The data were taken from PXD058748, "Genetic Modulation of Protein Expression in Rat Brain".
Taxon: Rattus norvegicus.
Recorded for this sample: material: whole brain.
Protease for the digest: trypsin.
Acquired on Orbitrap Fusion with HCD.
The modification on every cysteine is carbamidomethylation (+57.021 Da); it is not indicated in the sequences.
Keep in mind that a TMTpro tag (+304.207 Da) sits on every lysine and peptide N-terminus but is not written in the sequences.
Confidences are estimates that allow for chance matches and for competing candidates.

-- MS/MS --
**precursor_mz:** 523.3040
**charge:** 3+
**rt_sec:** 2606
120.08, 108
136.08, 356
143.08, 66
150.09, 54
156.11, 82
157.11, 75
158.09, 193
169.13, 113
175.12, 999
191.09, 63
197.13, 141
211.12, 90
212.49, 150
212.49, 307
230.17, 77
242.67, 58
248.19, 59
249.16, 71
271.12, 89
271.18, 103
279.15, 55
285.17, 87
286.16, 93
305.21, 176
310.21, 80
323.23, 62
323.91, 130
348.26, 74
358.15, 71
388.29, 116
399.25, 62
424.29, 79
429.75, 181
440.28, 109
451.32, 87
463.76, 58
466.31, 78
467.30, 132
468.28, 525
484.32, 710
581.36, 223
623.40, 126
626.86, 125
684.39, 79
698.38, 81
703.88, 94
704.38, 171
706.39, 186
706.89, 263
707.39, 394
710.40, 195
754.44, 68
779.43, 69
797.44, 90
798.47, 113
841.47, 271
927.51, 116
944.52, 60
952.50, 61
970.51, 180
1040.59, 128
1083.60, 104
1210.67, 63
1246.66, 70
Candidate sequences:
- YLESMRPVLR (99%)
Monoisotopic mass: 1566.8877 Da | Precursor error: +1.6 ppm | Explained intensity: 56% | Cleavages seen: 6 of 9
Annotation:
m/z 136.08: imm(Y)
m/z 157.11: y1-H2O
m/z 158.09: y1-NH3
m/z 169.13: int. PV-CO
m/z 175.12: y1
m/z 197.13: int. PV
m/z 242.67: y4²⁺
m/z 271.18: y2-NH3
m/z 305.21: cleaved tag
m/z 310.21: int. PVL
m/z 429.75: y7²⁺
m/z 440.28: a1
m/z 466.31: y4-H2O
m/z 467.30: y4-NH3
m/z 468.28: b1
m/z 484.32: y4
m/z 581.36: b2
m/z 623.40: y5-NH3
m/z 710.40: b3
m/z 754.44: y6-NH3
m/z 779.43: b4-H2O
m/z 797.44: b4
m/z 841.47: y7-NH3
m/z 970.51: y8-NH3
m/z 1083.60: y9-NH3